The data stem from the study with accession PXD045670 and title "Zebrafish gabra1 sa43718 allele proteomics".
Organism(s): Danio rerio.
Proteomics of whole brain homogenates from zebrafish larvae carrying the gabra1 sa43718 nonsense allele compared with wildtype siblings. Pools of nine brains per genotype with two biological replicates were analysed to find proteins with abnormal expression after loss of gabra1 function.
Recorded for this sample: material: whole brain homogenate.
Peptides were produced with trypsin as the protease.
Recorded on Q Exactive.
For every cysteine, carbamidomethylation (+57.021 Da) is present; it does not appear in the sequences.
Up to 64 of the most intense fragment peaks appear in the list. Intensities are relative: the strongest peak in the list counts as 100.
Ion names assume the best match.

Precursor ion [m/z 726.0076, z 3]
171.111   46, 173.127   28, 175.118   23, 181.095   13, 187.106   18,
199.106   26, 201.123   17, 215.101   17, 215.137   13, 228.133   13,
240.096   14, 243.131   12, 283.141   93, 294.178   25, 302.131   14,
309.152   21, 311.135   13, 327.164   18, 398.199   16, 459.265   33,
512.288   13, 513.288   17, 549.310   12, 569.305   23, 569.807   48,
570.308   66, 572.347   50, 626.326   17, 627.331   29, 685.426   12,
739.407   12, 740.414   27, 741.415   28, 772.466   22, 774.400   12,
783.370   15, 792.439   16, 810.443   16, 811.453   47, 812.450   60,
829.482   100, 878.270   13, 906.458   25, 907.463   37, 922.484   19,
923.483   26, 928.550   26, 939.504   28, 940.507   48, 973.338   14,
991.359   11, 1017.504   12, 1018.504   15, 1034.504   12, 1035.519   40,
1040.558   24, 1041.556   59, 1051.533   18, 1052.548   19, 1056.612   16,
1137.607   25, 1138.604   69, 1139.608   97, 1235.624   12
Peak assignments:
175.118 y1
459.265 y4
572.347 y5
685.426 y6
772.466 y7
829.482 y8
928.550 y9
1056.612 y10
878.270 b7
991.359 b8
812.450 y8-NH3
Peptide matches:
1. ENEM(+15.99)DENLEQVGSIIGNLR | 0.90
PTMs: oxidation on M4
Precursor mass error: -4.8 ppm
Explained intensity: 21%
Cleavages seen: 10 of 18
Protein: Synaptosomal-associated protein 25-B (snap25b, Q6PC54)
Species: Danio rerio